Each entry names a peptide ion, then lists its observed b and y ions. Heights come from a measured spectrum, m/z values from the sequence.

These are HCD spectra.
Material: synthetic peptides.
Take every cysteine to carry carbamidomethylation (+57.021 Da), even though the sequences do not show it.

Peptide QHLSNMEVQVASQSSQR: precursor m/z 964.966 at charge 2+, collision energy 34
175.119|20.6% (y(1))
266.125|70.8% (b(2))
379.209|57.0% (b(3))
692.332|35.9% (y(6))
763.369|84.7% (y(7))
862.438|30.2% (y(8))
990.496|87.1% (y(9))
1089.565|64.7% (y(10))
1218.607|81.9% (y(11))
1349.648|33.6% (y(12))
1463.691|51.2% (y(13))
1550.723|100.0% (y(14))
1663.807|93.9% (y(15))

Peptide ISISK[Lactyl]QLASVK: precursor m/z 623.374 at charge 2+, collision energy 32
147.113|79.7% (y(1))
201.123|17.6% (b(2))
301.181|2.5% (b(5)++)
314.207|13.7% (b(3))
333.213|1.4% (y(3))
401.239|39.9% (b(4))
404.250|2.5% (y(4))
457.271|49.6% (b(8)++)
517.334|3.8% (y(5))
523.316|0.5% (y(9)++)
550.322|0.4% (b(10)++)
601.356|5.0% (b(5))
645.393|1.3% (y(6))
729.414|14.6% (b(6))
1000.567|1.7% (b(9))
1045.625|100.0% (y(9))
1099.636|3.2% (b(10))

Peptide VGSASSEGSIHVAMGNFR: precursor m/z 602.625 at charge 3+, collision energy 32
157.097|88.4% (b(2))
175.119|24.6% (y(1))
244.129|43.9% (b(3))
312.650|1.4% (y(5)++)
315.166|6.8% (b(4))
322.187|4.2% (y(2))
348.168|0.3% (y(6)++)
402.198|4.2% (b(5))
436.230|5.2% (y(3))
466.232|28.5% (y(8)++)
493.252|34.3% (y(4))
506.738|1.8% (b(11)++)
522.774|5.1% (y(9)++)
566.290|9.4% (y(10)++)
591.791|0.8% (b(13)++)
594.801|35.3% (y(11)++)
624.292|32.8% (y(5))
657.311|0.8% (b(14)++)
659.322|33.3% (y(12)++)
695.329|100.0% (y(6))
702.838|52.4% (y(13)++)
746.354|91.9% (y(14)++)
781.873|31.8% (y(15)++)
794.398|60.9% (y(7))
816.378|9.1% (b(17)++)
825.389|50.0% (y(16)++)
853.899|65.5% (y(17)++)
931.457|61.7% (y(8))
1012.469|6.7% (b(11))
1044.541|14.7% (y(9))
1131.573|6.1% (y(10))
1182.575|0.4% (b(13))
1188.594|13.5% (y(11))
1317.637|5.6% (y(12))
1404.669|3.0% (y(13))
1491.701|2.0% (y(14))

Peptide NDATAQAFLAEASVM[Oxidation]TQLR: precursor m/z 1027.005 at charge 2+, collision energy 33
175.119|41.7% (y(1))
230.077|41.7% (b(2))
288.203|7.3% (y(2))
301.114|46.7% (b(3))
402.162|27.2% (b(4))
416.262|7.2% (y(3))
473.199|9.5% (b(5))
517.309|14.0% (y(4))
601.258|10.4% (b(6))
664.345|21.0% (y(5))
672.295|24.2% (b(7))
763.413|11.3% (y(6))
819.363|9.1% (b(8))
850.445|34.9% (y(7))
921.482|50.8% (y(8))
932.447|5.5% (b(9))
1050.525|58.8% (y(9))
1121.562|100.0% (y(10))
1234.646|63.8% (y(11))
1381.714|68.2% (y(12))
1452.752|44.4% (y(13))
1580.810|24.4% (y(14))
1651.847|10.3% (y(15))
1752.895|5.7% (y(16))

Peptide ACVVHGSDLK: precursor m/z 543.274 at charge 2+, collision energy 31
147.113|62.0% (y(1))
232.075|89.6% (b(2))
260.197|100.0% (y(2))
328.672|7.1% (y(6)++)
331.143|51.9% (b(3))
375.224|8.3% (y(3))
378.206|6.0% (y(7)++)
413.679|1.3% (b(8)++)
427.740|8.8% (y(8)++)
430.212|9.6% (b(4))
462.256|5.4% (y(4))
507.755|18.2% (y(9)++)
519.277|44.3% (y(5))
567.271|10.6% (b(5))
624.292|6.9% (b(6))
656.336|60.9% (y(6))
711.324|3.5% (b(7))
755.405|52.7% (y(7))
826.351|49.9% (b(8))
854.473|36.5% (y(8))
939.435|8.3% (b(9))
1014.504|2.3% (y(9))

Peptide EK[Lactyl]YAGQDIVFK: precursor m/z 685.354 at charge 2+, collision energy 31
147.113|35.6% (y(1))
294.181|100.0% (y(2))
330.166|19.7% (b(2))
375.177|4.8% (b(6)++)
393.250|35.1% (y(3))
493.229|7.5% (b(3))
506.334|6.5% (y(4))
520.774|1.3% (y(9)++)
620.832|1.4% (y(10)++)
621.361|11.4% (y(5))
749.419|4.6% (y(6))
806.441|25.0% (y(7))
864.373|2.8% (b(7))
877.478|25.0% (y(8))
977.457|2.0% (b(8))
1040.541|27.6% (y(9))
1223.594|0.3% (b(10))
1240.657|0.1% (y(10))

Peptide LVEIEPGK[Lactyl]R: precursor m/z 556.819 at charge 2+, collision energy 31
175.119|19.0% (y(1))
213.160|55.8% (b(2))
265.158|6.5% (y(4)++)
329.680|0.5% (y(5)++)
342.202|36.1% (b(3))
375.235|1.5% (y(2))
386.222|0.7% (y(6)++)
432.257|4.5% (y(3))
455.286|5.8% (b(4))
469.763|0.5% (b(8)++)
500.277|0.4% (y(8)++)
529.309|100.0% (y(4))
584.329|0.5% (b(5))
658.352|45.3% (y(5))
771.436|37.6% (y(6))
900.479|85.1% (y(7))
999.547|4.6% (y(8))

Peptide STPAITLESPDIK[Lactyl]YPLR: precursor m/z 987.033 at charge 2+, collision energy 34
175.119|22.9% (y(1))
189.087|3.9% (b(2))
286.140|6.5% (b(3))
357.177|36.0% (b(4))
385.256|31.0% (y(3))
470.261|9.4% (b(5))
537.303|2.5% (y(8)++)
548.319|17.4% (y(4))
571.309|3.9% (b(6))
748.435|16.5% (y(5))
861.519|47.1% (y(6))
976.546|5.9% (y(7))
1073.599|89.9% (y(8))
1160.631|97.4% (y(9))
1289.674|87.8% (y(10))
1402.758|50.5% (y(11))
1503.805|100.0% (y(12))
1616.889|13.9% (y(13))
1687.927|5.2% (y(14))

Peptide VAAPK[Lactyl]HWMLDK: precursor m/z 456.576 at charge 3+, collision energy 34
147.113|51.9% (y(1))
171.113|84.8% (b(2))
242.150|6.6% (b(3))
262.140|67.1% (y(2))
375.224|36.2% (y(3))
415.205|7.3% (y(6)++)
506.264|34.5% (y(4))
515.263|13.5% (y(7)++)
563.789|100.0% (y(8)++)
599.308|18.9% (y(9)++)
692.344|47.5% (y(5))
829.403|69.5% (y(6))
1029.519|28.8% (y(7))
1126.571|33.2% (y(8))

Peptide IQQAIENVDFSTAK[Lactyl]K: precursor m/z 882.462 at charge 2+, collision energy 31
147.113|33.5% (y(1))
242.150|100.0% (b(2))
347.229|30.8% (y(2))
370.208|46.5% (b(3))
418.266|24.5% (y(3))
434.724|6.6% (y(7)++)
441.246|40.4% (b(4))
519.314|16.9% (y(4))
554.330|13.2% (b(5))
606.346|30.0% (y(5))
662.343|1.2% (y(11)++)
683.372|10.2% (b(6))
753.414|29.4% (y(6))
868.441|37.0% (y(7))
967.509|21.9% (y(8))
1081.552|46.6% (y(9))
1158.579|1.7% (b(10))
1210.595|73.4% (y(10))
1323.679|41.5% (y(11))
1394.716|30.4% (y(12))
1522.775|12.1% (y(13))

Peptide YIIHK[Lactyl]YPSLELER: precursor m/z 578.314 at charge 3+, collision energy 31
175.119|75.0% (y(1))
209.126|5.4% (y(3)++)
273.648|0.7% (y(4)++)
277.155|29.9% (b(2))
304.162|22.7% (y(2))
390.239|2.0% (b(3))
417.246|54.3% (y(3))
422.232|35.3% (y(7)++)
445.742|2.0% (b(6)++)
494.269|7.4% (b(7)++)
503.764|1.9% (y(8)++)
527.298|13.3% (b(4))
537.785|0.6% (b(8)++)
546.288|100.0% (y(4))
594.327|0.7% (b(9)++)
659.372|68.6% (y(5))
672.351|2.1% (y(10)++)
727.414|68.1% (b(5))
728.893|9.1% (y(11)++)
746.404|54.9% (y(6))
843.457|85.1% (y(7))
890.477|44.8% (b(6))
987.530|6.1% (b(7))
1006.520|10.3% (y(8))
1074.562|5.1% (b(8))
1206.636|7.8% (y(9))

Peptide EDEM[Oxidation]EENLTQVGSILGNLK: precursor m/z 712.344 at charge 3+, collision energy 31
147.113|38.8% (y(1))
245.077|10.6% (b(2))
260.197|38.9% (y(2))
329.218|11.6% (y(6)++)
401.245|19.3% (y(8)++)
431.261|24.4% (y(4))
521.155|12.1% (b(4))
544.345|27.2% (y(5))
650.197|24.8% (b(5))
657.429|38.6% (y(6))
744.461|27.5% (y(7))
779.240|29.0% (b(6))
801.483|100.0% (y(8))
881.456|6.0% (y(16)++)
893.283|26.9% (b(7))
900.551|27.8% (y(9))
1006.367|4.1% (b(8))
1235.473|6.5% (b(10))

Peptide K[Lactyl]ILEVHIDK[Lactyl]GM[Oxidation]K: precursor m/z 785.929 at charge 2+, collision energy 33
147.113|29.1% (y(1))
294.148|7.4% (y(2))
314.207|100.0% (b(2))
351.170|10.7% (y(3))
427.292|48.4% (b(3))
458.731|10.3% (y(7)++)
508.266|11.5% (y(8)++)
551.286|35.3% (y(4))
556.334|39.8% (b(4))
572.787|5.9% (y(9)++)
629.329|30.7% (y(10)++)
655.403|12.2% (b(5))
666.313|31.2% (y(5))
685.871|7.8% (y(11)++)
779.397|27.1% (y(6))
792.461|26.7% (b(6))
905.545|7.9% (b(7))
916.456|76.3% (y(7))
1015.524|47.6% (y(8))
1020.572|24.3% (b(8))
1144.567|33.2% (y(9))
1220.688|7.4% (b(9))
1257.651|67.4% (y(10))
1277.710|11.7% (b(10))
1370.735|6.3% (y(11))